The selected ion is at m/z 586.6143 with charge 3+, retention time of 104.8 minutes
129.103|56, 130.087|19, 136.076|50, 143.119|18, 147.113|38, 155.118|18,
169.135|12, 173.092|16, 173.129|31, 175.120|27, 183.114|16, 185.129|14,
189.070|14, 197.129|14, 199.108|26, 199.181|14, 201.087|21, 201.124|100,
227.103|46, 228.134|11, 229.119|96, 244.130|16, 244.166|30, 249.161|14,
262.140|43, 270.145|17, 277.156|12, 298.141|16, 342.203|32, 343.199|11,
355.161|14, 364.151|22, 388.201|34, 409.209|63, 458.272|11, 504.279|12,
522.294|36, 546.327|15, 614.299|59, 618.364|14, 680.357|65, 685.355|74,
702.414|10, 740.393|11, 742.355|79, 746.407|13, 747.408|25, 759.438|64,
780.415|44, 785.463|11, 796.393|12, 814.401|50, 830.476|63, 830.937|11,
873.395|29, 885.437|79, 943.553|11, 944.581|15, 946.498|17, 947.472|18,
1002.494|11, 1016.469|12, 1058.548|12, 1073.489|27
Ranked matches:
1. KMGAPEAGMAEYLFDK - 99%
Mods: none
Chemical formula: C78H120N18O24S2
Calculated monoisotopic mass: 1756.8164 Da
Precursor mass error: +2.6 ppm
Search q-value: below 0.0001
Protein's organism: Mus musculus
Stretches of unproven order: K1-A4, P5-E6, A7-G8
Fragment annotation:
* 147.113 = y1
* 262.140 = y2
* 409.209 = y3
* 522.294 = y4
* 685.355 = y5
* 814.401 = y6
* 885.437 = y7
* 1016.469 = y8
* 388.201 = b4
* 614.299 = b6
* 742.355 = b8
* 873.395 = b9
* 1073.489 = b11
* 129.103 = y1-18
* 130.087 = y1-17
* 244.130 = y2-18
* 504.279 = y4-18
* 796.393 = y6-18
* 298.141 = internal-APE
* 355.161 = internal-GAPE
* 364.151 = internal-AEY
* 136.076 = imm Y
Probably co-isolated: DLLAGGVAAAVSK/2 at m/z 586.34, with b2 229.119, b3 342.203, y6 546.327, y8 702.414, y9 759.438, y10 830.476, y11 943.553

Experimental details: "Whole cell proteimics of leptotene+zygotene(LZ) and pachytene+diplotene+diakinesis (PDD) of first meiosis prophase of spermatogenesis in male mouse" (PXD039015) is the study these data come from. organism=Mus musculus. Proteins were digested with trypsin. Mass spectrometer: Q Exactive Plus. Fragmentation method: HCD.